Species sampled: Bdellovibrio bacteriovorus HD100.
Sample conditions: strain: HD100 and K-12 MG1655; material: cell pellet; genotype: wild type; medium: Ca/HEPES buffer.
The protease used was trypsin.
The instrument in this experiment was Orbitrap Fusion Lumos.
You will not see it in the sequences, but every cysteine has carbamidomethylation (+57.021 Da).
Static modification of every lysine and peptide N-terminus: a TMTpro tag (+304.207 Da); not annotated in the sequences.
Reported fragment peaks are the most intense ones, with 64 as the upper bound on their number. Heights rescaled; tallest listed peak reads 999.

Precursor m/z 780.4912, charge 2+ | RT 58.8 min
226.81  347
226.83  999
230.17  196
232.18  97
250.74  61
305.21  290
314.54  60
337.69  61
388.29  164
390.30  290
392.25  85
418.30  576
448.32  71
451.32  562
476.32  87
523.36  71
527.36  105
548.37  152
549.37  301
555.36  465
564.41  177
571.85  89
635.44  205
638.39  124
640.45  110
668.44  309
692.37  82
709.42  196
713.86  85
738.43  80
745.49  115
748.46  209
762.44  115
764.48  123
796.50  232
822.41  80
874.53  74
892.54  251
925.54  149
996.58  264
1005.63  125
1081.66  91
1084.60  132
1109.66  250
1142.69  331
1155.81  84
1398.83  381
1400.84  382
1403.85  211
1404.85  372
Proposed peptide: IHLQEAIK
How sure: 0.99
Explained intensity: 48% | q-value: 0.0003 | Protein: KAP NTPase domain-containing protein (Bd0194, Q6MR98) | Residues: 416-423 | Species: Bdellovibrio bacteriovorus | Measured neutral mass: 1558.968 Da | Residues whose order the peaks leave open: none
Identified fragments:
305.21  whole tag
390.30  a1
418.30  b1
451.32  y1
527.36  a2
555.36  b2
564.41  y2
571.85  y7²⁺
635.44  y3
640.45  a3
668.44  b3
764.48  y4
796.50  b4
874.53  y5-H2O
892.54  y5
925.54  b5
996.58  b6
1005.63  y6
1081.66  a7
1109.66  b7
1142.69  y7